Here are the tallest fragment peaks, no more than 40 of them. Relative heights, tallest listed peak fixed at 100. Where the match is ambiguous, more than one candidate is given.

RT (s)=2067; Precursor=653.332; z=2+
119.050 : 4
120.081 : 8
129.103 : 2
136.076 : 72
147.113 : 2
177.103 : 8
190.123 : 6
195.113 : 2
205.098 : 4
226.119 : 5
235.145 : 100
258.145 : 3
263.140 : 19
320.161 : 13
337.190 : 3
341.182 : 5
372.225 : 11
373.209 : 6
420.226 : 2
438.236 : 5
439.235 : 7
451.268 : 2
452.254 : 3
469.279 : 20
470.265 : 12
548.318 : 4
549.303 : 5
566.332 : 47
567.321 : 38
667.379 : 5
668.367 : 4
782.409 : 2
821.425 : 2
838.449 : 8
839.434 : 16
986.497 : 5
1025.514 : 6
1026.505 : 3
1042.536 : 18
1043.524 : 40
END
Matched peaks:
Imm-F: 120.081
y1-H2O+: 129.103
Imm-Y: 136.076
y1+: 147.113
int. GF-CO: 177.103
int. PP: 195.113
int. GF: 205.098
int. PQ: 226.119
a2+: 235.145
y2-NH3+: 258.145
b2+: 263.140
b3+: 320.161
y3+: 372.225
int. PPPQ: 420.226
y4-H2O+: 451.268
y4-NH3+: 452.254
y4+: 469.279
y5-NH3+: 549.303
y5+: 566.332
y6+: 667.379
y7+: 782.409
y8-H2O+: 821.425
y8+: 839.434
y9+: 986.497
y10-H2O+: 1025.514
y10+: 1043.524
Potential peptides: {"YVGFGN(deam)TPPPQK": 0.98}
Modifications: deamidation on N6 | Calculated monoisotopic mass: 1304.6401 Da | Matched intensity: 77% | Taxon: Homo sapiens | Precursor neutral mass: 1304.649 Da | Stretches of unproven order: Y1-V2, P10-Q11

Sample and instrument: The specimen is from Homo sapiens. The enzyme used for digestion was trypsin. Tandem mass spectra were obtained by HCD.